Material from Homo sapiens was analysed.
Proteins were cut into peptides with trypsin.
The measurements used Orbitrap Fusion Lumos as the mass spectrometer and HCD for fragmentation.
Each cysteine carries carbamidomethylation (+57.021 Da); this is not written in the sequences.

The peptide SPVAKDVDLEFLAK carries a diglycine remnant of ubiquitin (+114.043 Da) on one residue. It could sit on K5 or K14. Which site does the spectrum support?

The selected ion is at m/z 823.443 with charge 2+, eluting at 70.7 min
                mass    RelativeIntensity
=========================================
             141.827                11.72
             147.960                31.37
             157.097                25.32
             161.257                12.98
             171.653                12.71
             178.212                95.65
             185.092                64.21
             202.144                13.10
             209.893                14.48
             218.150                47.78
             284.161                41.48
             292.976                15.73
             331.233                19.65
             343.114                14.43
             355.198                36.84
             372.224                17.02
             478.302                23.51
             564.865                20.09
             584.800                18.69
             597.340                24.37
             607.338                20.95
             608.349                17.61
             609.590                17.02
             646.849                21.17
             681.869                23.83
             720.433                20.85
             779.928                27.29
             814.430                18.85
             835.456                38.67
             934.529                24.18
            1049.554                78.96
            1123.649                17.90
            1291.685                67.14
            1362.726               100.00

y2 at 218.150, y7 at 835.456 and y9 at 1049.554: consistent with K5, not with K14. Modified at K5: SPVAK[GG]DVDLEFLAK.

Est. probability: 99%
Fragment assignments:
157.097,a2
185.092,b2
218.150,y2
284.161,b3
331.233,y3
355.198,b4
478.302,y4
584.800,b10^2
597.340,b5
607.338,y5
681.869,y11^2
720.433,y6
779.928,y13^2
814.430,precursor-H2O^2
835.456,y7
934.529,y8
1049.554,y9
1291.685,y10
1362.726,y11